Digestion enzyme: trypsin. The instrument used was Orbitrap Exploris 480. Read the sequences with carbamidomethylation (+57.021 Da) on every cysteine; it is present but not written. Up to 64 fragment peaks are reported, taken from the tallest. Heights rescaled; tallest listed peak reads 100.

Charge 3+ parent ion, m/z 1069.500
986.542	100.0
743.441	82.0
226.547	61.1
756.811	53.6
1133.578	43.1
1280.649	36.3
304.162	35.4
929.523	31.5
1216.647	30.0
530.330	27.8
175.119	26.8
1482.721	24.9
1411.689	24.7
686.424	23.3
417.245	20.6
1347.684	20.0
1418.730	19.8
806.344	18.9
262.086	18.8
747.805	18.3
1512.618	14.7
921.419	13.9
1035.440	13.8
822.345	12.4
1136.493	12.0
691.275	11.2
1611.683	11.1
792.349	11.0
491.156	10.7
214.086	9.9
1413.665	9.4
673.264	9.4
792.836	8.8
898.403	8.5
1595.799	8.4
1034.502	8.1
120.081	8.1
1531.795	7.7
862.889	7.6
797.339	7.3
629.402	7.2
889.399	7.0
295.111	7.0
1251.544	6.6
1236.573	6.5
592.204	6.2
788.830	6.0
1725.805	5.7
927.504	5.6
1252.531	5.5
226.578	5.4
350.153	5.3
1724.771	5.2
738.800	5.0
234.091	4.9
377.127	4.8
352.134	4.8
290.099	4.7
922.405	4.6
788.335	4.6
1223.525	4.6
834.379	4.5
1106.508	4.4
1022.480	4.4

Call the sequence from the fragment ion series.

The uncharged mass of the precursor at m/z 1069.500 (3+) is 3205.478 Da.

Take water plus a proton (19.018) as the start and read the y series from the C-terminus:
y1 175.119: +156.101 = R
y2 304.162: +129.043 = E
y3 417.245: +113.083 = L/I
y4 530.330: +113.085 = L/I
y5 629.402: +99.072 = V
y6 686.424: +57.022 = G
y7 743.441: +57.017 = G
y8 929.523: +186.082 = W
y9 986.542: +57.019 = G
y10 1133.578: +147.036 = M(+15.99)
y11 1280.649: +147.071 = F
y12 1411.689: +131.040 = M
y13 1482.721: +71.032 = A
y14 1595.799: +113.078 = L/I
Spacing between the final y ion and MH+: 1610.69 = a gap, left open

With a proton (1.007) as the starting point, the b ladder from the N-terminus reads:
b2 262.086: +261.079 = possibly C(+57.02) + T, or M(+15.99) + N (order not shown)
b4 491.156: +229.070 = possibly D + N (order not shown)
b5 592.204: +101.048 = T
b6 691.275: +99.071 = V
b? 1035.440: +344.165 = a gap, left open
b? 1136.493: +101.053 = T
b? 1223.525: +87.032 = S
b? 1512.618: +289.093 = possibly C(+57.02) + E (order not shown)
b? 1611.683: +99.065 = V
b? 1724.771: +113.088 = L/I

These singly charged ions give only part of the sequence: <gap 261.079><gap 229.070>TV<gap 344.165>TS<gap 289.093>VLAMFM[Oxidation]GWGGVLLER. L is written for L/I.

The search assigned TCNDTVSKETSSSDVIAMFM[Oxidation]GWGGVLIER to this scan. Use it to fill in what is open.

261.079 Da is TC[Carbamidomethyl], whose residues add up to 261.078.
229.070 Da is ND, whose residues add up to 229.070.
344.165 Da is SKE, whose residues add up to 344.170.
289.093 Da is SSD, whose residues add up to 289.091.
Peptide mass: 3205.473 Da (calculated).

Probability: 0.99
Interpreted peaks:
F immonium 120.081
y1 175.119
a2 234.091
b2 262.086
internal SSD 290.099
internal FM[Oxidation] 295.111
y2 304.162
internal AMF 350.153
internal FM[Oxidation]G 352.134
y3 417.245
b4 491.156
y4 530.330
b5 592.204
y5 629.402
b6-H2O 673.264
y6 686.424
b6 691.275
y7 743.441
b14-H2O++ 747.805
b14++ 756.811
b15-H2O++ 797.339
b15++ 806.344
b16++ 862.889
b17-H2O++ 889.399
b17++ 898.403
y8 929.523
y9 986.542
b9 1035.440
y10 1133.578
b10 1136.493
y11-CH4SO 1216.647
b11 1223.525
b23-NH3++ 1252.531
y11 1280.649
y12-CH4SO 1347.684
y12 1411.689
y13-CH4SO 1418.730
y13 1482.721
b14 1512.618
y14 1595.799
b15 1611.683
b16 1724.771